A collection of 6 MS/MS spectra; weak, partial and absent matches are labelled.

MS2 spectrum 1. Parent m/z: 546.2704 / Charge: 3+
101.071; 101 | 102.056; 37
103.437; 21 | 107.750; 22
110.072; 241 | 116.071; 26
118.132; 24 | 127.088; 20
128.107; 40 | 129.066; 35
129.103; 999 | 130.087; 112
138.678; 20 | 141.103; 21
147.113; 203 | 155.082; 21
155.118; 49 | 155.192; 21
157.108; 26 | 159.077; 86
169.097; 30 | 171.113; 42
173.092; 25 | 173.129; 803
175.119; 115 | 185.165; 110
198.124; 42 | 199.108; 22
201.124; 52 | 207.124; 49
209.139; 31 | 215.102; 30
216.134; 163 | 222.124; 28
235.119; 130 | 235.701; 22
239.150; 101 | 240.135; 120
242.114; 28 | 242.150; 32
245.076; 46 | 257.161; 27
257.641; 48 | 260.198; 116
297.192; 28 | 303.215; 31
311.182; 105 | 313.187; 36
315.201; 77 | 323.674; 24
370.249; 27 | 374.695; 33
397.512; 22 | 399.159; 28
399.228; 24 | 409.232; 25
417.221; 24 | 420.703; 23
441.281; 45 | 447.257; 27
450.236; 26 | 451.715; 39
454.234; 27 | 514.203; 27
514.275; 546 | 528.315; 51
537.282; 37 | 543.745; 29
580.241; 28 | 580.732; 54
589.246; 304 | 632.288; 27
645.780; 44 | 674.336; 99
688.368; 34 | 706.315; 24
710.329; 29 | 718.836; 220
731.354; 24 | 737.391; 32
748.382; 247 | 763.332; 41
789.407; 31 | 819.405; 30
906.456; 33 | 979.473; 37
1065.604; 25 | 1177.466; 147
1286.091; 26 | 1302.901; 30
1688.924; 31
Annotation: 175.119 = y1 +R, 417.221 = y5, 514.275 = y6 +P, 257.641 = y6^2+, 748.382 = y8 +PH, 374.695 = y8^2+, 906.456 = y10 +SA, 216.134 = b2 +SK, 315.201 = b3 +V, 731.354 = b7, 157.108 = y1-H2O, 198.124 = b2-H2O, 199.108 = b2-NH3, 297.192 = b3-H2O, 102.056 = imm. E, 110.072 = imm. H
Peptide: SKVDEATSAPHPGGAGR
Match probability: 90%
Modifications: none; Intensity explained: 23%; Bonds covered: 7 of 16; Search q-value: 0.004

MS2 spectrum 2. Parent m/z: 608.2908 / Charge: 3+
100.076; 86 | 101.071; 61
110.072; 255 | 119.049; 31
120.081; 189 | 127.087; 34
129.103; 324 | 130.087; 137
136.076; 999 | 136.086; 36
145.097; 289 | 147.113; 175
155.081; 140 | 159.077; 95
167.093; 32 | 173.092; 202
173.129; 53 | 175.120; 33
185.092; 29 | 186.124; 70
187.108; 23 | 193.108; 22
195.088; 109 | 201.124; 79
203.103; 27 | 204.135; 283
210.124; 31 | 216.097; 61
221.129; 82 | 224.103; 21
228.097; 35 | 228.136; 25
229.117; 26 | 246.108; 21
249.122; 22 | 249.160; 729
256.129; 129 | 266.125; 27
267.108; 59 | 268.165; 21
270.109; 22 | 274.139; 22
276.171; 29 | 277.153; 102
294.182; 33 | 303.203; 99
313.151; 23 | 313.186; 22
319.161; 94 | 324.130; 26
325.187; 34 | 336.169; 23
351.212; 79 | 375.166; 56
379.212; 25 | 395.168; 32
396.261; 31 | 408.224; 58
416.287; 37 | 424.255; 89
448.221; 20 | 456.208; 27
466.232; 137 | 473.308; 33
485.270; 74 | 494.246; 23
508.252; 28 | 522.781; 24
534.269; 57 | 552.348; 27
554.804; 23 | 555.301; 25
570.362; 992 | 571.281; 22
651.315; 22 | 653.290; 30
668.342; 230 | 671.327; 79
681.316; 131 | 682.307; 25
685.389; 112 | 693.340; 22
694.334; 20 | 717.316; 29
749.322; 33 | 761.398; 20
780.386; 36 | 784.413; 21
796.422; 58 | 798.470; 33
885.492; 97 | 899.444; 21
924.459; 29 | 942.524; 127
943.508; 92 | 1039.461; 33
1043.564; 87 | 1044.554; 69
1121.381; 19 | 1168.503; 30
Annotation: 147.113 = y1 +K, 204.135 = y2 +G, 319.161 = y3 +D, 466.232 = y4 +F, 681.316 = y6 +SQ, 780.386 = y7 +V, 924.459 = y9 +GS, 1039.461 = y10 +D, 1168.503 = y11 +E, 653.290 = y12^2+ +H, 717.316 = y14^2+ +AG, 277.153 = b2 +YI, 784.413 = b7, 129.103 = y1-H2O, 130.087 = y1-NH3, 186.124 = y2-H2O, 187.108 = y2-NH3, 448.221 = y4-H2O, 249.160 = a2, 256.129 = internal SVS-H2O, 266.125 = internal AGH, 274.139 = internal SVS, 324.130 = internal GHE, 395.168 = internal AGHE, 101.071 = imm. Q, 110.072 = imm. H, 120.081 = imm. F, 136.076 = imm. Y
Peptide: YIIAGHEDGSVSQFDGK
Match probability: 99%
Modifications: none; Intensity explained: 46%; Bonds covered: 12 of 16; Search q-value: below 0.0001

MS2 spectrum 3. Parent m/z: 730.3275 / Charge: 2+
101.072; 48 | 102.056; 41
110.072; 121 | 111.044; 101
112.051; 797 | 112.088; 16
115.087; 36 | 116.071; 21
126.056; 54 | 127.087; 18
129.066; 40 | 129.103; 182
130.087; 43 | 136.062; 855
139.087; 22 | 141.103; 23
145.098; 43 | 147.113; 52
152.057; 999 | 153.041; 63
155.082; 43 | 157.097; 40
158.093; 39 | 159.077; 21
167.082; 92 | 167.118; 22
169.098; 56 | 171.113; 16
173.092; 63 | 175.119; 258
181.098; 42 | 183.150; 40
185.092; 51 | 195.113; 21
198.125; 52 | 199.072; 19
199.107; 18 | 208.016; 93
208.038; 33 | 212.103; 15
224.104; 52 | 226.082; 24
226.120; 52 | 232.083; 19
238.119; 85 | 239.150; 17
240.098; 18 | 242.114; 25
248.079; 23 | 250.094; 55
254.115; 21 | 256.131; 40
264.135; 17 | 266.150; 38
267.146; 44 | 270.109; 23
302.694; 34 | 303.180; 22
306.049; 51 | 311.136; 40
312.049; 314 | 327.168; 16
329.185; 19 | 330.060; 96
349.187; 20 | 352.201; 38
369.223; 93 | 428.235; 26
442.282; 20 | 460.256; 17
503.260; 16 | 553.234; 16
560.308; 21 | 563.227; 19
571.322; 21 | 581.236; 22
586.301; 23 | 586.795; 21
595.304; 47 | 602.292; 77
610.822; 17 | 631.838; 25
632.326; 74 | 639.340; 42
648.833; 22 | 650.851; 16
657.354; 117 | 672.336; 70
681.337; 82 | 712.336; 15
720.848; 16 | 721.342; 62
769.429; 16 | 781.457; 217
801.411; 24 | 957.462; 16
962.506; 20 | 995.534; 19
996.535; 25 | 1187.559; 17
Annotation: 175.119 = y1 +R, 369.223 = y3 +PP, 571.322 = y5 +TT, 781.457 = y7 +PI, 173.092 = b2 +TA, 158.093 = y1-NH3, 352.201 = y3-NH3, 595.304 = y11-H3PO4^2+, 155.082 = b2-H2O, 242.114 = b3-H2O, 581.236 = b6-H3PO4, 1187.559 = b12-H3PO4, 145.098 = a2, 110.072 = imm. H, 112.088 = imm. R-NH3
Peptide: TASS[Phospho]DHPITTPPR
Match probability: 50%
Runners-up: TAS[Phospho]SDHPITTPPR, probability 40%
Localization is not certain.

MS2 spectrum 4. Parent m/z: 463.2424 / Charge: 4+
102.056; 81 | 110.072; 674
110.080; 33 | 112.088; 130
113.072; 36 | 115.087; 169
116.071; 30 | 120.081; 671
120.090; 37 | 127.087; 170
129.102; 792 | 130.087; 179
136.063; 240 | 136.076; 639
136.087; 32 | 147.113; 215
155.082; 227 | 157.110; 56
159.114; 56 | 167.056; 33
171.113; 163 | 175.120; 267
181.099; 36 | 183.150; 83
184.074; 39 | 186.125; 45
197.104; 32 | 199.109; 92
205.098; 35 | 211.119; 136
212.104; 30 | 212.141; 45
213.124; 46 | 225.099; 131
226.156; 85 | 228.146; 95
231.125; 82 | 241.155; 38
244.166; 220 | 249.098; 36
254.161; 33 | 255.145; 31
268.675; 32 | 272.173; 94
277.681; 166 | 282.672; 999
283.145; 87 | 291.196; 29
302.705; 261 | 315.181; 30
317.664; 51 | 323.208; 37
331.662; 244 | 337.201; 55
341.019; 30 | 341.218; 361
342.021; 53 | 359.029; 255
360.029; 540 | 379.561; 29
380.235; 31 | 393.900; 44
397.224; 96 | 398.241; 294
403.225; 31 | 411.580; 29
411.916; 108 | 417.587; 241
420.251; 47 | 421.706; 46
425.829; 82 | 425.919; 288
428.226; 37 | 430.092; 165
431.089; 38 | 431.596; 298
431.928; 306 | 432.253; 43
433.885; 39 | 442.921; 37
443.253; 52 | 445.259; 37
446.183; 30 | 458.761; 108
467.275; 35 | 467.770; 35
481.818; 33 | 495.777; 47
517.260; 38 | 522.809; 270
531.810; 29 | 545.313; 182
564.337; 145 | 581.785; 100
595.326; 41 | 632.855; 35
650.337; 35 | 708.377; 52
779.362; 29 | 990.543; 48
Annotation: 147.113 = y1 +K, 244.166 = y2 +P, 341.218 = y3 +P, 171.113 = y3^2+, 398.241 = y4 +G, 545.313 = y5 +F, 708.377 = y6 +Y, 990.543 = y9 +PGK, 495.777 = y9^2+, 228.146 = b2 +AR, 241.155 = b4^2+ +PR, 331.662 = b5^2+ +T[Phospho], 129.102 = y1-H2O, 130.087 = y1-NH3, 226.156 = y2-H2O, 323.208 = y3-H2O, 211.119 = b2-NH3, 564.337 = b5-H3PO4, 282.672 = b5-H3PO4^2+, 421.706 = b7-H2O^2+, 458.761 = b9-H3PO4^2+, 522.809 = b10-H3PO4^2+, 112.088 = imm. R-NH3, 120.081 = imm. F, 136.076 = imm. Y
Peptide: ARPRT[Phospho]PTPGKYFGPPK
Match probability: 98%
Modifications: phosphorylation on T5; Intensity explained: 46%; Bonds covered: 10 of 15; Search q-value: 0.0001

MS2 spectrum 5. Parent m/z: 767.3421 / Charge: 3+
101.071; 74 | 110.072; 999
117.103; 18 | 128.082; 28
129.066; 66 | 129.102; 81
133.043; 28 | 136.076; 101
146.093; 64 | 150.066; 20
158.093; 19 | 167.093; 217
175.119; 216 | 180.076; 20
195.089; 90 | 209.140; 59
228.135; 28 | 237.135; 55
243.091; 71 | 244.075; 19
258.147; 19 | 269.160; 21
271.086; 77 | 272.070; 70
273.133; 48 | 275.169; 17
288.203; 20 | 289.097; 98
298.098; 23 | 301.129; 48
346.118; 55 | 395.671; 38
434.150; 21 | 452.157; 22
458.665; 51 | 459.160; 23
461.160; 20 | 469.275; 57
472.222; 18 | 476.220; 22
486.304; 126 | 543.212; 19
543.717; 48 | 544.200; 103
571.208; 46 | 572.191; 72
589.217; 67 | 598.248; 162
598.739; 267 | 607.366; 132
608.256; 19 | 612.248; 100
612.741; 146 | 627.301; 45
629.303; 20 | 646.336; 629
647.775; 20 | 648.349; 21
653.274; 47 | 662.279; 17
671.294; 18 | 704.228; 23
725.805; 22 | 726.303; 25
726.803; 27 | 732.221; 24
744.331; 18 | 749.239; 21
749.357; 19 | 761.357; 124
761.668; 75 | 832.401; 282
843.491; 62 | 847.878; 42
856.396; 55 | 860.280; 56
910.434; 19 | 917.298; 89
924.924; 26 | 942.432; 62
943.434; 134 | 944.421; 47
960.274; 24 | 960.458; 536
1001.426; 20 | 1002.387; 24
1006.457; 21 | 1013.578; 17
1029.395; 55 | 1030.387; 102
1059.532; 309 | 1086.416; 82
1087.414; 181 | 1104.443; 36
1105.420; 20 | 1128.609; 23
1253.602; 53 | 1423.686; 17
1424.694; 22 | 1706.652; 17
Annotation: 175.119 = y1 +R, 288.203 = y2 +L, 486.304 = y4 +PT, 646.336 = y5 +C[Carbamidomethyl], 761.357 = y6 +D, 832.401 = y7 +A, 960.458 = y8 +Q, 1059.532 = y9 +V, 1253.602 = y11 +GH, 627.301 = y11^2+, 1423.686 = y13 +GL, 856.396 = y15^2+ +C[Carbamidomethyl]Q, 924.924 = y16^2+ +H, 1006.457 = y17^2+ +Y, 289.097 = b2 +QC[Carbamidomethyl], 452.157 = b3 +Y, 589.217 = b4 +H, 749.239 = b5 +C[Carbamidomethyl], 1104.443 = b9, 158.093 = y1-NH3, 469.275 = y4-NH3, 629.303 = y5-NH3, 744.331 = y6-NH3, 942.432 = y8-H2O, 943.434 = y8-NH3, 472.222 = y8-NH3^2+, 847.878 = y15-NH3^2+, 271.086 = b2-H2O, 272.070 = b2-NH3, 434.150 = b3-H2O, 571.208 = b4-H2O, 572.191 = b4-NH3, 732.221 = b5-NH3, 860.280 = b6-NH3, 917.298 = b7-NH3, 458.665 = b7-H2O^2+, 459.160 = b7-NH3^2+, 1029.395 = b8-H2O, 1030.387 = b8-NH3, 1086.416 = b9-H2O, 1087.414 = b9-NH3, 543.717 = b9-H2O^2+, 544.200 = b9-NH3^2+, 612.248 = b10-H2O^2+, 612.741 = b10-NH3^2+, 662.279 = b11-NH3^2+, 725.805 = b12-H2O^2+, 726.303 = b12-NH3^2+, 101.071 = a1, 761.668 = p-NH3^3+, 167.093 = internal GH-CO, 195.089 = internal GH, 209.140 = internal HV-CO, 228.135 = internal VQ, 237.135 = internal HV, 273.133 = internal YH-CO, 298.098 = internal HC[Carbamidomethyl], 301.129 = internal YH, 346.118 = internal C[Carbamidomethyl]QG, 461.160 = internal C[Carbamidomethyl]YH, 110.072 = imm. H, 133.043 = imm. C(cam), 136.076 = imm. Y, 726.803 = b12-NH3^2+ iso1, 1424.694 = y13 iso1
Peptide: QC[Carbamidomethyl]YHC[Carbamidomethyl]QGLGHVQADC[Carbamidomethyl]PTLR
Match probability: 99%
Modifications: carbamidomethylation on C2, carbamidomethylation on C5 and carbamidomethylation on C15; Intensity explained: 81%; Bonds covered: 15 of 18; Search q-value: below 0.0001

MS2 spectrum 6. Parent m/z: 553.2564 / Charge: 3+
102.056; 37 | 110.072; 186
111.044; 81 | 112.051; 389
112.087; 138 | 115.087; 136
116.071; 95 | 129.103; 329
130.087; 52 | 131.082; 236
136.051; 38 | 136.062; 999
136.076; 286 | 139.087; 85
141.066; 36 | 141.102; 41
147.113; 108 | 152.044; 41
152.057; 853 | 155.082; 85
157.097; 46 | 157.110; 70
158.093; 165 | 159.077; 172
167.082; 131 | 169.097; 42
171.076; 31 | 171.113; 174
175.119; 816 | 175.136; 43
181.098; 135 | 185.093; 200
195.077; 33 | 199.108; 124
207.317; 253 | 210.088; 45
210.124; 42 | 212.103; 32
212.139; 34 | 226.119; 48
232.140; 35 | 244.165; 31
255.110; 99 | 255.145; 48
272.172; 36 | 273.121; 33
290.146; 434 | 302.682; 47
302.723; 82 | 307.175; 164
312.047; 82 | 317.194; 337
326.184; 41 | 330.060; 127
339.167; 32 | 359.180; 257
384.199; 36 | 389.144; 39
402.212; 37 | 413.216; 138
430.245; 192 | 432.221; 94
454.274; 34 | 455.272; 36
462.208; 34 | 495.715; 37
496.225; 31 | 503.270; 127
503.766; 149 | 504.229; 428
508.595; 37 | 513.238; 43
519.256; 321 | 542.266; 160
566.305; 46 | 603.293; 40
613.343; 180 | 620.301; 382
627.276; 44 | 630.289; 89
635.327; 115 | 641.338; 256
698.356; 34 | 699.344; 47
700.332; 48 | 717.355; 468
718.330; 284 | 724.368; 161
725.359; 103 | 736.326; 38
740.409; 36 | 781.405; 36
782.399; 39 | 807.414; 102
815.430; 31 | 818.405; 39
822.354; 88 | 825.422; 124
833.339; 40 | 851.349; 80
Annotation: 175.119 = y1 +R, 317.194 = y3 +AA, 432.221 = y4 +D, 519.256 = y5 +S, 620.301 = y6 +T, 717.355 = y7 +P, 359.180 = y7^2+, 818.405 = y8 +T, 159.077 = b2 +SA, 402.212 = b4 +SR, 157.110 = y1-H2O, 158.093 = y1-NH3, 699.344 = y7-H2O, 700.332 = y7-NH3, 141.066 = b2-H2O, 384.199 = b4-H2O, 542.266 = b6-H3PO4, 641.338 = b7-H3PO4, 822.354 = b8-H2O, 462.208 = b9-H2O^2+, 131.082 = a2, 112.087 = imm. R-NH3
Peptide: SASRAS[Phospho]VTTPTSDAAR
Match probability: 85%
Runners-up: SAS[Phospho]RASVTTPTSDAAR, probability 5%
Localization is not certain.
Modifications: phosphorylation on S6; Intensity explained: 31%; Bonds covered: 9 of 15; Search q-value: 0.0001

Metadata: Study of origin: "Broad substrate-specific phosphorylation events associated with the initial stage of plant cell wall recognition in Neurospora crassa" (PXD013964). Organism of origin: Neurospora crassa. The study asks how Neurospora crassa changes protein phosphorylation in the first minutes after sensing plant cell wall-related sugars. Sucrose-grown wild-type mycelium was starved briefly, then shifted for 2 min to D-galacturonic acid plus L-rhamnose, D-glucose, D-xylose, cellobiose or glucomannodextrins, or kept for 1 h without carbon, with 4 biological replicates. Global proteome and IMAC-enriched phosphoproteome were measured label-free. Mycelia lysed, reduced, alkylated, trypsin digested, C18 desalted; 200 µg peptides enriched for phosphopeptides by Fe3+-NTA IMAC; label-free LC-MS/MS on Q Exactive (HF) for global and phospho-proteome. Digestion enzyme: trypsin.